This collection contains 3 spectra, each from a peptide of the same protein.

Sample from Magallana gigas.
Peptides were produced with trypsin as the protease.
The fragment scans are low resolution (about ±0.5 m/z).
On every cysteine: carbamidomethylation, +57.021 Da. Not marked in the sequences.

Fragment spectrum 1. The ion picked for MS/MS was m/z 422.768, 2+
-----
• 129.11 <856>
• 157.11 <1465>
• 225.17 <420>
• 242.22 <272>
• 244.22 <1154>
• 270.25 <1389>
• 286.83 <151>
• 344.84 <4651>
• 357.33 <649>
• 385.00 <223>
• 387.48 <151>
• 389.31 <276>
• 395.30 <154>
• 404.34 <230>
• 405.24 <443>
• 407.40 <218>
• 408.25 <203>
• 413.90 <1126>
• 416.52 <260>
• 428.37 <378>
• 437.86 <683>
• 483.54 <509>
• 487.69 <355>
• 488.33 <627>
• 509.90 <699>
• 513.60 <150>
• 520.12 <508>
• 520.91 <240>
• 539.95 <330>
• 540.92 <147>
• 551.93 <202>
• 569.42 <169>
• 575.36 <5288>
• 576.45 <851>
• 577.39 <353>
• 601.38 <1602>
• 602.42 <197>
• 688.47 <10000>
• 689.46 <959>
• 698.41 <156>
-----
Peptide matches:
#1 GVIFALPK (99%)
Marked peaks: 129.11 [a2 or y1-18] | 157.11 [b2] | 242.22 [a3] | 244.22 [y2] | 270.25 [b3] | 344.84 [y6^2] | 357.33 [y3] | 389.31 [a4] | 413.90 [precursor-18^2] | 428.37 [y4] | 488.33 [b5] | 575.36 [y5] | 576.45 [y5+i] | 601.38 [b6] | 602.42 [b6+i] | 688.47 [y6] | 689.46 [y6+i]

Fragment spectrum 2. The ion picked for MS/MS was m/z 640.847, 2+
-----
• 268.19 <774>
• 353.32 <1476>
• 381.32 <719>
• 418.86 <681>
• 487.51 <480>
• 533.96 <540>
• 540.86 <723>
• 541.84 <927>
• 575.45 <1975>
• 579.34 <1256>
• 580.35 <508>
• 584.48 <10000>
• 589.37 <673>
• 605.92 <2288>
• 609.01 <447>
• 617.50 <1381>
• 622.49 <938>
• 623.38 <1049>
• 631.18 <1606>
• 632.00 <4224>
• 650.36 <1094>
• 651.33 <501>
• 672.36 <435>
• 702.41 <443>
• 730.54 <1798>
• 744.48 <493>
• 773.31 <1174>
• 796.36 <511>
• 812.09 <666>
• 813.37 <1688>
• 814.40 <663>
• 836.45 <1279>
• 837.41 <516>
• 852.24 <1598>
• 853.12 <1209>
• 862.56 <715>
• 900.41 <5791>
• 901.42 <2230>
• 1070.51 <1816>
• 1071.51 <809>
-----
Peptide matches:
#1 LPGISYAPYATK (99%)
Marked peaks: 268.19 [b3] | 353.32 [a4] | 381.32 [b4] | 575.45 [y11-18^2] | 579.34 [y5] | 580.35 [y5+i] | 584.48 [y11^2] | 632.00 [precursor-18^2] | 650.36 [y6] | 651.33 [y6+i] | 702.41 [b7] | 796.36 [y7-17] | 813.37 [y7] | 814.40 [y7+i] | 900.41 [y8] | 901.42 [y8+i] | 1070.51 [y10] | 1071.51 [y10+i]

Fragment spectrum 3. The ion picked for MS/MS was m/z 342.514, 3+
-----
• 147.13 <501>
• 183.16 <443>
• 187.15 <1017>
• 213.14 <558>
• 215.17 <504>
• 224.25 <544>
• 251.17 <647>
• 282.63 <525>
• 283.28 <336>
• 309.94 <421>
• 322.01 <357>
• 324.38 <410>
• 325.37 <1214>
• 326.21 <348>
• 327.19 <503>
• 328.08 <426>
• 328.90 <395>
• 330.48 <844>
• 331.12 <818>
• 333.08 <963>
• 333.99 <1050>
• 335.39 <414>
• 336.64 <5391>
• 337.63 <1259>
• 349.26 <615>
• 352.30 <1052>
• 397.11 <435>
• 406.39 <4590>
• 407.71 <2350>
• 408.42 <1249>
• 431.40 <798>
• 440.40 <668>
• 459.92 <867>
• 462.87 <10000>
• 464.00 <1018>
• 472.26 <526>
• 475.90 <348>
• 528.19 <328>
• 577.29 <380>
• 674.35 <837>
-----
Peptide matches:
#1 TLHPDLSDK (99%)
Marked peaks: 147.13 [y1] | 187.15 [a2] | 215.17 [b2] | 330.48 [b6-18^2] | 331.12 [y3-18] | 336.64 [precursor-18^3] | 349.26 [y3] | 352.30 [b3] | 406.39 [y7^2] | 440.40 [b8^2] | 462.87 [y8^2] | 577.29 [y5] | 674.35 [y6]

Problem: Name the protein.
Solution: Receptor ligand binding region domain-containing protein (A0A8W8KBL8).

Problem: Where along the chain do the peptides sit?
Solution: TLHPDLSDK (161-169), GVIFALPK (305-312), LPGISYAPYATK (350-361).

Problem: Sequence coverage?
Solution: 5%, that is 29 of 591 residues.